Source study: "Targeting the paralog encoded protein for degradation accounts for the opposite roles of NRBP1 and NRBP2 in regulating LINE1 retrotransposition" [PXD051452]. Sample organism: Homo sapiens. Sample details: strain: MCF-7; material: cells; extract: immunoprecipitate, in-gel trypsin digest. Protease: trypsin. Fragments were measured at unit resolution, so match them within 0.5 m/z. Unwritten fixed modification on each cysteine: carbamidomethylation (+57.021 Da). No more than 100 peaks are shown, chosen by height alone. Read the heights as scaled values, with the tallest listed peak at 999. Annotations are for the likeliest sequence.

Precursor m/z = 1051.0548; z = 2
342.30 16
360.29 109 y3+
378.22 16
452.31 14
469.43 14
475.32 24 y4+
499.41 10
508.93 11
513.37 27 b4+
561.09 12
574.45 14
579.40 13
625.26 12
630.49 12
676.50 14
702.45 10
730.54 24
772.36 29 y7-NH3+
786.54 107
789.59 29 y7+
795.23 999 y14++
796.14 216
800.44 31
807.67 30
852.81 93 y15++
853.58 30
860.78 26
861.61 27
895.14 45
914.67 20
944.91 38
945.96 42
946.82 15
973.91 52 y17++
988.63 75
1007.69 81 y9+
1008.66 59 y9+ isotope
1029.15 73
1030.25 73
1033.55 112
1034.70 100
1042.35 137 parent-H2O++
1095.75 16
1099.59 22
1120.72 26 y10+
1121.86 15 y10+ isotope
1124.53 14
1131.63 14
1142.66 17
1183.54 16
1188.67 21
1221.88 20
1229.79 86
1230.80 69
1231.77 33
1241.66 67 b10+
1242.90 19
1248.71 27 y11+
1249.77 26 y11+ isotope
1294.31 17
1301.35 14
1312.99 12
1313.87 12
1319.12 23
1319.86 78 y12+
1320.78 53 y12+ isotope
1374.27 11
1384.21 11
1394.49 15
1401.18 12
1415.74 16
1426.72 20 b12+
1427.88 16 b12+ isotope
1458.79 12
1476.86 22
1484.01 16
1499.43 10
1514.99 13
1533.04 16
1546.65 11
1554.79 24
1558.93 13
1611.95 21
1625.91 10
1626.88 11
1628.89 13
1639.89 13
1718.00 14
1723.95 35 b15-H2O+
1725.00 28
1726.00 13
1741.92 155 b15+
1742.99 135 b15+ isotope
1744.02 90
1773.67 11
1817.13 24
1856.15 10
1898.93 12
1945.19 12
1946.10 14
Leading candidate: (ac)-IIEDLRAQIFANTVDNAR (strong)
Formula: C91H149N27O30; Explained intensity: 51%; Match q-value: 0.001; Protein match: Keratin, type I cytoskeletal 18 (KRT18, P05783); Residues: 132-149; Residues whose order the peaks leave open: I2-E3, L5-R6, T13-V14, N16-R18